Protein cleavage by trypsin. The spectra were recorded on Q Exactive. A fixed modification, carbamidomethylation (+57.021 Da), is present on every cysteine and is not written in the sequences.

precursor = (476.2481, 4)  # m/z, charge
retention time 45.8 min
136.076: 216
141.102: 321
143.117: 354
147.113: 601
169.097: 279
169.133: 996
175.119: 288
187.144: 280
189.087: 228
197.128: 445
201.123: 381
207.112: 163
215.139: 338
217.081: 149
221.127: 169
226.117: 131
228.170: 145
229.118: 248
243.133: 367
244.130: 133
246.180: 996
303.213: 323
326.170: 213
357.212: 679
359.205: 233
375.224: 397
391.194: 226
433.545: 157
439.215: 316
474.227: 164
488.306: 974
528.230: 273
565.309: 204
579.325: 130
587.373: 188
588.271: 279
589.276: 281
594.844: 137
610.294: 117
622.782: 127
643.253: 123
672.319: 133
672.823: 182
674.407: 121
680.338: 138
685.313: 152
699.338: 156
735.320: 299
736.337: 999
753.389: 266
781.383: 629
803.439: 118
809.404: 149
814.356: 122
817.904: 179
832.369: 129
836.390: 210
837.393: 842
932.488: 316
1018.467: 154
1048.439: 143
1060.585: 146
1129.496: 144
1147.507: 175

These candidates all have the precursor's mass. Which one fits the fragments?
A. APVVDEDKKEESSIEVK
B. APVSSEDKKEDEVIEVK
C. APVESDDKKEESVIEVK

Select C (APVESDDKKEESVIEVK). Matching the b and y ions to the spectrum gives 6 for A, 7 for B and 12 for C.

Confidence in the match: 99%
Fragment annotation: 141.102: a_2 | 147.113: y_1 | 169.097: b_2 | 228.170: y_2-H2O | 246.180: y_2 | 326.170: int PVE | 357.212: y_3-H2O | 375.224: y_3 | 488.306: y_4 | 528.230: int PVESD | 587.373: y_5 | 594.844: y_10++ | 643.253: int PVESDD | 674.407: y_6 | 753.389: y_13++ | 817.904: y_14++ | 932.488: y_8 | 1060.585: y_9